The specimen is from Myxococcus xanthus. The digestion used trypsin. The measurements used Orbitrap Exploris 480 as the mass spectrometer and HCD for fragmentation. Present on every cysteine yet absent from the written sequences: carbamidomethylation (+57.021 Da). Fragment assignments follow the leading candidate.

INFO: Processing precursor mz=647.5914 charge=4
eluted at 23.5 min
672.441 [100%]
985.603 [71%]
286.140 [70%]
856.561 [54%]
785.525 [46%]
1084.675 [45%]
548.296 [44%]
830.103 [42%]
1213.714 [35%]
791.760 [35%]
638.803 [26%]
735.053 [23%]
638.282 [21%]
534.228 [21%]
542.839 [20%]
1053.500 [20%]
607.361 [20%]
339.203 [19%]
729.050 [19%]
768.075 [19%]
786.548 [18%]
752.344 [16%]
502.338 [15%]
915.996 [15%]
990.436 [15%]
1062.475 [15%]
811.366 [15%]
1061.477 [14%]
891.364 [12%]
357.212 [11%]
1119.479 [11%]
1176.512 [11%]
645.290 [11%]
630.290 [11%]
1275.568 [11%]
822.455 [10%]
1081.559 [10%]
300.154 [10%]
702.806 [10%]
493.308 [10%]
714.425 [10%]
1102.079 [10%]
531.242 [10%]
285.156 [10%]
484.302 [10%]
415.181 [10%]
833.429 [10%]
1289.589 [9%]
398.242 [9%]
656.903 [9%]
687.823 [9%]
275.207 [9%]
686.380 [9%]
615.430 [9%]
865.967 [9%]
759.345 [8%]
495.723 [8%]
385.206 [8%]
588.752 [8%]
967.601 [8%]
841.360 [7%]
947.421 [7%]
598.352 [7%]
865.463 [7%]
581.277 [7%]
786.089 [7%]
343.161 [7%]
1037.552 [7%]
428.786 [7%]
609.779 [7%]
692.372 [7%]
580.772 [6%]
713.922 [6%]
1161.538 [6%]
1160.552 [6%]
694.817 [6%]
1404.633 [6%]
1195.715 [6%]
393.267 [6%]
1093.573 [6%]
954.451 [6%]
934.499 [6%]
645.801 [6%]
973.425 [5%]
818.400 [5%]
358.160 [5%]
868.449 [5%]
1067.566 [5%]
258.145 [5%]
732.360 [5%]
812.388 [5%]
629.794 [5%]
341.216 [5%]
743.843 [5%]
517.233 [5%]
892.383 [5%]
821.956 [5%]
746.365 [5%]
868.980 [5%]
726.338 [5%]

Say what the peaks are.
a3 (258.145) | y2 (275.207) | GIN internal (285.156) | b3 (286.140) | AVE internal (300.154) | INL internal (341.216) | ENV internal (343.161) | a4 (357.212) | EVE internal (358.160) | b4 (385.206) | y7(2+) (393.267) | LGIN internal (398.242) | DAVE internal (415.181) | y8(2+) (428.786) | y9-18(2+) (484.302) | y9(2+) (493.308) | y4 (502.338) | y10(2+) (542.839) | y15(3+) (548.296) | b11(2+) (581.277) | y11-18(2+) (598.352) | y11(2+) (607.361) | y5 (615.430) | b12(2+) (638.282) | y12(2+) (656.903) | y6 (672.441) | b13(2+) (687.823) | y13(2+) (713.922) | y13(2+)+i (714.425) | y20(3+) (735.053) | b14-17(2+) (743.843) | b14(2+) (752.344) | y21(3+) (768.075) | y7 (785.525) | y22(3+) (791.760) | y15(2+) (821.956) | y23(3+) (830.103) | y8 (856.561) | y16(2+) (865.463) | y16(2+)+i (865.967) | y17(2+) (915.996) | y9-18 (967.601) | y9 (985.603) | y19(2+) (1037.552) | y10 (1084.675) | y20-17(2+) (1093.573) | y20(2+) (1102.079) | b11 (1161.538) | y11-18 (1195.715) | y11 (1213.714) | b12 (1275.568)

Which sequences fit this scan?
VDAVEDKTSSENVEVEALGINLKK, near certain, 99%

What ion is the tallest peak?
At m/z 672.441 the ion is y6, which denotes the last 6 residues (GINLKK), charge 1+.

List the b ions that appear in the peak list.
b3, b4, b11, b12, b13 and b14.